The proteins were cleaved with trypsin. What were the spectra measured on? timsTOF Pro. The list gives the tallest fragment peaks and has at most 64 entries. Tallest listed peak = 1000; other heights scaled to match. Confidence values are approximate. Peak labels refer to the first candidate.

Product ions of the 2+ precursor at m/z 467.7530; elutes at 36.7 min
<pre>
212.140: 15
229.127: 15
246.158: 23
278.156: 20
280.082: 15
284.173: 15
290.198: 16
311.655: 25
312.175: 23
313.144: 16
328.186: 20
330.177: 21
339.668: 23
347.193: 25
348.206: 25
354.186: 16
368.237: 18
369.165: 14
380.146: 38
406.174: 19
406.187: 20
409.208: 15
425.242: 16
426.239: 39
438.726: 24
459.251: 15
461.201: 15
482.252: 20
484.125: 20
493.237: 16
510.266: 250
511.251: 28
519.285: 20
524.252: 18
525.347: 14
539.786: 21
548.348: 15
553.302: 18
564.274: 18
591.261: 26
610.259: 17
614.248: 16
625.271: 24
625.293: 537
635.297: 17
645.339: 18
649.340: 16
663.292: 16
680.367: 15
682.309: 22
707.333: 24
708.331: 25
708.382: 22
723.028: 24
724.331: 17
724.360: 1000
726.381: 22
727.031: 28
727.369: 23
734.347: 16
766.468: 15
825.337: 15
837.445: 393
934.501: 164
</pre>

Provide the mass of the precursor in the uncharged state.
933.491 Da [(m/z − 1.00728) × 2].

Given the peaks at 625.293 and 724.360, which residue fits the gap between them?
Taking the difference yields 99.067, in agreement with valine (V), residue mass 99.068.

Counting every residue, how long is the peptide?
Number of residues: 8.

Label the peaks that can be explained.
y2 +AR 246.158, y4 +YT 510.266, y5 +D 625.293, y6 +V 724.360, y7 +L 837.445, b4 425.242, y2-NH3 229.127, y3-NH3 330.177, y4-NH3 493.237, y6-NH3 707.333, parent 934.501, int(LVD) 328.186, int(DYT) 380.146

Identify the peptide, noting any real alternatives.
PLVDYTAR
Certainty: 99%

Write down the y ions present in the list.
y2, y4, y5, y6 and y7.

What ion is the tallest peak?
That's y6 at m/z 724.360, in other words the last 6 residues (VDYTAR), charge 1+.

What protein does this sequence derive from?
Heat-inducible transcription repressor HrcA (hrcA, B8GXP3), residues 343 to 350.